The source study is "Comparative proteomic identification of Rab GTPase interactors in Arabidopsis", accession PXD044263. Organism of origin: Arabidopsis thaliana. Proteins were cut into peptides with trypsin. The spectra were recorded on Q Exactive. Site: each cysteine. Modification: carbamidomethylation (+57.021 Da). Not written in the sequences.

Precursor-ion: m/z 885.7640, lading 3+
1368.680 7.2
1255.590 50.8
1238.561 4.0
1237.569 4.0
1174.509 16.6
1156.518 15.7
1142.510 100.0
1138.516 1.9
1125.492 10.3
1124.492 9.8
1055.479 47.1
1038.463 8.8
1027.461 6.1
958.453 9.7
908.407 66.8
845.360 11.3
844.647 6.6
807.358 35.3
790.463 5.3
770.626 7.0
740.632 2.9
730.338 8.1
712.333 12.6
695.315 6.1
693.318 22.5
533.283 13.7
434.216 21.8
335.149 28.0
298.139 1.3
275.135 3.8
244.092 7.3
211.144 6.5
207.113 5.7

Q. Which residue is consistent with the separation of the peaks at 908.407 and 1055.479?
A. Observed difference: 147.072. Matching residue: phenylalanine (F). Residue mass: 147.068.

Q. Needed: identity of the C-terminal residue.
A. Arginine (R).

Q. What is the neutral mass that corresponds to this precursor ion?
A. Multiplying (m/z − 1.00728) by 3 gives a neutral mass of 2654.270 Da.

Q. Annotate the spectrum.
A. {"335.149": "y2", "434.216": "y3", "533.283": "y4", "693.318": "y5", "807.358": "y6", "908.407": "y7", "1055.479": "y8", "1142.510": "y9", "1255.590": "y10", "1368.680": "y11", "730.338": "b8", "845.360": "b9", "958.453": "b10", "1174.509": "b12", "1038.463": "y8-NH3", "1124.492": "y9-H2O", "1125.492": "y9-NH3", "1237.569": "y10-H2O", "1238.561": "y10-NH3", "712.333": "b8-H2O", "1027.461": "b11-H2O", "1156.518": "b12-H2O", "244.092": "int DQ"}

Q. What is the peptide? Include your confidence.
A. AADQSGTVDLSELLLSFTNCVVCR
Reliability: 99%

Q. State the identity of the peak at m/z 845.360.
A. Assignment for m/z 845.360: b9, i.e. the first 9 residues (AADQSGTVD), charge 1+.

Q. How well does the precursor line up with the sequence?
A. Against the calculated m/z of 885.7633, the error is +0.8 ppm.